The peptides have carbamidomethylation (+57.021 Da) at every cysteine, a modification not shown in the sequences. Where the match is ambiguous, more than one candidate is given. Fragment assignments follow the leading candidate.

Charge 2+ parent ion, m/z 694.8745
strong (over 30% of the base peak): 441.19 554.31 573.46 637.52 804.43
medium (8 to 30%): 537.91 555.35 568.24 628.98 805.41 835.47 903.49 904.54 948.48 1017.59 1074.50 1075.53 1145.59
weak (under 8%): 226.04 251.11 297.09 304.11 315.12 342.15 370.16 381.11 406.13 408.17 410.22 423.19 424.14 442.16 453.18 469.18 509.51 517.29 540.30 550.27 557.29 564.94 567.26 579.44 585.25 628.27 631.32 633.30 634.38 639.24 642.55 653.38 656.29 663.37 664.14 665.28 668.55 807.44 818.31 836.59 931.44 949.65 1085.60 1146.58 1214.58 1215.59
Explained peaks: 226.04 [b2-H2O], 297.09 [b3-H2O], 304.11 [y2], 315.12 [b3], 423.19 [y3-H2O], 424.14 [y3-NH3], 441.19 [y3], 442.16 [y3 iso1], 469.18 [b5-NH3], 537.91 [y9++], 554.31 [y4], 555.35 [y4 iso1], 557.29 [a6], 567.26 [b6-H2O], 568.24 [b6-NH3], 573.46 [y10++], 585.25 [b6], 637.52 [y11++], 804.43 [y6], 805.41 [y6 iso1], 807.44 [a8], 818.31 [b8-NH3], 835.47 [b8], 836.59 [b8 iso1], 903.49 [y7], 904.54 [y7 iso1], 931.44 [b9-NH3], 948.48 [b9], 949.65 [b9 iso1], 1017.59 [y8], 1074.50 [y9], 1075.53 [y9 iso1], 1085.60 [b10], 1145.59 [y10], 1146.58 [y10 iso1], 1214.58 [b11], 1215.59 [b11 iso1]
Peptide call: DKAGNVIHLHER
Probability correct: 99%
Molecular formula: C59H97N21O18; Calculated mass: 1387.7320 Da; Precursor error: +1.7 ppm; Intensity explained: 83%; Bond coverage: 10 of 11; Observed mass: 1387.734 Da; Order not fixed by the main ion series: I7-H8

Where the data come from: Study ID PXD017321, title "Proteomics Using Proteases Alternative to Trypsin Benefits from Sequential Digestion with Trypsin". Species: Schizosaccharomyces pombe OY26. Sample details: strain: oy26; material: whole cell lysate; extract: in-gel digest with AspN. Enzyme: Asp-N. Which instrument and fragmentation? LTQ Orbitrap Elite and CID. Fragment tolerance: 0.5 m/z.